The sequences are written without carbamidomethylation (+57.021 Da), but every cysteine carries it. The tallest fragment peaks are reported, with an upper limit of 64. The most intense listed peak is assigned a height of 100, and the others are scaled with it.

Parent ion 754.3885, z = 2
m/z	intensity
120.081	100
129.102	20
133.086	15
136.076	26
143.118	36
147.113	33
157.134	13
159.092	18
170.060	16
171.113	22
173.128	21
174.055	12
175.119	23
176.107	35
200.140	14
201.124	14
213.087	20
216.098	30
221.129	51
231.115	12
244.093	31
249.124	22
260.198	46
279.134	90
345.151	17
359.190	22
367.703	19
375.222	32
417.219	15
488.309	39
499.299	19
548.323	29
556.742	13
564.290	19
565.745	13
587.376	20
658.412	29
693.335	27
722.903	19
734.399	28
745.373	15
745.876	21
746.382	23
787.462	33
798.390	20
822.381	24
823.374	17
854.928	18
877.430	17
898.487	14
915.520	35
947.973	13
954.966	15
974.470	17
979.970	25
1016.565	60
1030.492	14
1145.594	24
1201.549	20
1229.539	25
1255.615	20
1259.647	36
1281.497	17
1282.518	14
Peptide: FTNETQEAVLDLK, 99%
Modifications: none
Calculated monoisotopic mass: 1506.7566 Da
Mass error: +3.9 ppm
Share of listed intensity explained: 50%
Bond coverage: 11 of 12
Taxon: Saccharomyces cerevisiae
Precursor neutral mass: 1506.762 Da
Interpreted peaks: 120.081 (imm F), 1016.565 (y9), 221.129 (a2), 260.198 (y2), 488.309 (y4), 143.118 (int AV-CO), 1259.647 (y11), 915.520 (y8), 147.113 (y1), 787.462 (y7), 375.222 (y3), 244.093 (int NE), 216.098 (int TN), 658.412 (y6), 1145.594 (y10), 746.382 (parent-NH3 2+ 13C), 171.113 (int AV), 249.124 (b2), 745.876 (parent-NH3 2+), 587.376 (y5), 129.102 (y1-H2O), 345.151 (b3-H2O), 745.373 (parent-H2O 2+), 898.487 (y8-NH3), 231.115 (b2-H2O)

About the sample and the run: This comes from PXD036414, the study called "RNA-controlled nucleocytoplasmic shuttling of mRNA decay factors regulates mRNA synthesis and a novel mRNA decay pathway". The sample was taken from Saccharomyces cerevisiae. Recorded for this sample: treatment: anti-FLAG pull-down (bait Xrn1-FLAG); extract: SDS-PAGE in-gel tryptic digest. The proteins underwent trypsin digestion. The peptide ions were fragmented by HCD; the mass spectrometer was Q Exactive.